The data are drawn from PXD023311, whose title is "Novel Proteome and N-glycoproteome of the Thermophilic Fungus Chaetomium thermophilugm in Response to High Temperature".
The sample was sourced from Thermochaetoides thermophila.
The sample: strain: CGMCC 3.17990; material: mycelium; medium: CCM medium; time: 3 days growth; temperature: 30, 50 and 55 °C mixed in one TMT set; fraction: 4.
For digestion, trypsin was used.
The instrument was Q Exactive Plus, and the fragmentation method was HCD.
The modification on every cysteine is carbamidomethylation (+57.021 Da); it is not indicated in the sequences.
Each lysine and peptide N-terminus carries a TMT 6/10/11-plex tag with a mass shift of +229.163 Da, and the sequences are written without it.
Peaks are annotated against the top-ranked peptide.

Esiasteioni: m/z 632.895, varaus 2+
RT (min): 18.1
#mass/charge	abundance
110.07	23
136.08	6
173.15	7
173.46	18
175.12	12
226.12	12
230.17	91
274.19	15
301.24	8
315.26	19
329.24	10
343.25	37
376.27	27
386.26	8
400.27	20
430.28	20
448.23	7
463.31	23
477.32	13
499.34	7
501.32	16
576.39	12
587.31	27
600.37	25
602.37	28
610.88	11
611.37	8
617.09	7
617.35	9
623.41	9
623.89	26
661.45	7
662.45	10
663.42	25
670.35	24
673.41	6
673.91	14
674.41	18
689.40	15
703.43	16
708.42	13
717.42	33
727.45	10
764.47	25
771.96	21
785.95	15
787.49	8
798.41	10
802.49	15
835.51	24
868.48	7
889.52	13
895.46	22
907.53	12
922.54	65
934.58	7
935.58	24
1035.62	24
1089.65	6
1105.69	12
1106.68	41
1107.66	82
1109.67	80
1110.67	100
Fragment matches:
- y1, 376.27
- y2, 463.31
- y3, 576.39
- y4, 663.42
- y5, 764.47
- y6, 835.51
- y7, 922.54
- b1, 343.25
- b2, 430.28
- b3, 501.32
- b4, 602.37
- b5, 689.40
- b6, 802.49
- b7, 889.52
- a1, 315.26
- p-18^2, 623.89
- whole tag, 230.17
Best hit: LSATSLSK
Probability: 99%
PTMs: only the fixed ones
Cleavages seen: 7 of 7
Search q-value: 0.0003
Organism: Chaetomium thermophilum
Residues the ladder does not order: none